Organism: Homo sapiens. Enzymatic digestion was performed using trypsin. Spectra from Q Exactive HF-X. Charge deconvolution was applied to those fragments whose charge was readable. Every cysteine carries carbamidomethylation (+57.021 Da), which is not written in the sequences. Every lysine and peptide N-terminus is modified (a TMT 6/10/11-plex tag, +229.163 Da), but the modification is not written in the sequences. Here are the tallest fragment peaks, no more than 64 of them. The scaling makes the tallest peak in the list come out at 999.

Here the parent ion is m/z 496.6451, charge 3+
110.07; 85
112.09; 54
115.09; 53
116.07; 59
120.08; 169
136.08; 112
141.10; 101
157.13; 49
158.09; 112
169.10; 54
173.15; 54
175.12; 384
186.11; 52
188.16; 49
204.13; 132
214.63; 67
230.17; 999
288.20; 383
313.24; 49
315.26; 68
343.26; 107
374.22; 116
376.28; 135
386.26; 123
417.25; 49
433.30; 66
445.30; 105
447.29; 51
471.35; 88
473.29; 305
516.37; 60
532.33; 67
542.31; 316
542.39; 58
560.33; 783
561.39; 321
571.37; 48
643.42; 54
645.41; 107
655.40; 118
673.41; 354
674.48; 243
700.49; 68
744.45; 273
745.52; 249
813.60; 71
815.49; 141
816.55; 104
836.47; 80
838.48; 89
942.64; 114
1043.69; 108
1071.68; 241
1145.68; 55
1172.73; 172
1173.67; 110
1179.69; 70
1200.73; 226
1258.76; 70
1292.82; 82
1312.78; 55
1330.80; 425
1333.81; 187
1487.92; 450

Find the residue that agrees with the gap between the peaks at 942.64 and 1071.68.
The spacing of 129.04 matches glutamate (E), whose residue mass is 129.04.

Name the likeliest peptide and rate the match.
1. LLKEEELR 0.99

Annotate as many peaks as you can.
y_1 at 175.12, y_2 at 288.20, y_3 at 417.25, y_7 at 1145.68, b_1 at 343.26, b_3 at 813.60, b_4 at 942.64, b_5 at 1071.68, b_6 at 1200.73, y_1-NH3 at 158.09, a_1 at 315.26, a_5 at 1043.69, a_6 at 1172.73, prec at 1487.92, imm R-NH3 at 112.09, whole tag at 230.17

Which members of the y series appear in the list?
y1, y2, y3 and y7.

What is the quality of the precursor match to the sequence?
Against the calculated m/z of 496.6448, the error is +0.7 ppm.

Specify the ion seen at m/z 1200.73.
The peak at m/z 1200.73 comes from b_6, that is, the first 6 residues (LLKEEE), charge 1+.